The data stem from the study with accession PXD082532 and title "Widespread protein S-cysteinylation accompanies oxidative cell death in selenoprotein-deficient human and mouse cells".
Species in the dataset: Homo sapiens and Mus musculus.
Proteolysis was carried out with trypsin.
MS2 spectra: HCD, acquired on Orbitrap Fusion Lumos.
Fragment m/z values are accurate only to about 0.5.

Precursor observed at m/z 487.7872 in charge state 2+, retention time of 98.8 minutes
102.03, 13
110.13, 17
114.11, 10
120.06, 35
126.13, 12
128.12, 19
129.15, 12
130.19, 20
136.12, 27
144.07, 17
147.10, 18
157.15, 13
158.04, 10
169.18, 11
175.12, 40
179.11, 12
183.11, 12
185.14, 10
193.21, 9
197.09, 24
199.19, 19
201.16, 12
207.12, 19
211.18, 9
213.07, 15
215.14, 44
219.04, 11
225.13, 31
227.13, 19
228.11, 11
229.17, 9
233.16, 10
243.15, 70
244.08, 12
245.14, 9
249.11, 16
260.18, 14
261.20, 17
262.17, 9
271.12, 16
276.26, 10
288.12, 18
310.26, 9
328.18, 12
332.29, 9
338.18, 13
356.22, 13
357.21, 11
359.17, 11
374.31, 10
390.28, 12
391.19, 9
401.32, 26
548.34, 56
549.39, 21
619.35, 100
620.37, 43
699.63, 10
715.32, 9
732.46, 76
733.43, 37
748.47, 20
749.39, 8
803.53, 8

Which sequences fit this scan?
(ac)-EALAFIIR 85% / another sequence or form 15%

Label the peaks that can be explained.
- y1 +R, 175.12
- y2 +I, 288.12
- y3 +I, 401.32
- y4 +F, 548.34
- y5 +A, 619.35
- y5(2+), 310.26
- y6 +L, 732.46
- y7 +A, 803.53
- b2 +(ac)-EA, 243.15
- b3 +L, 356.22
- b2-H2O, 225.13
- b3-H2O, 338.18
- a1, 144.07
- a2, 215.14
- a3, 328.18
- imm F, 120.06
- y4+i, 549.39
- y5+i, 620.37
- y6+i, 733.43

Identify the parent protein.
Pescadillo homolog (PES1, O00541, Homo sapiens), residues 341 to 348; number of other genes with the same peptide: 1.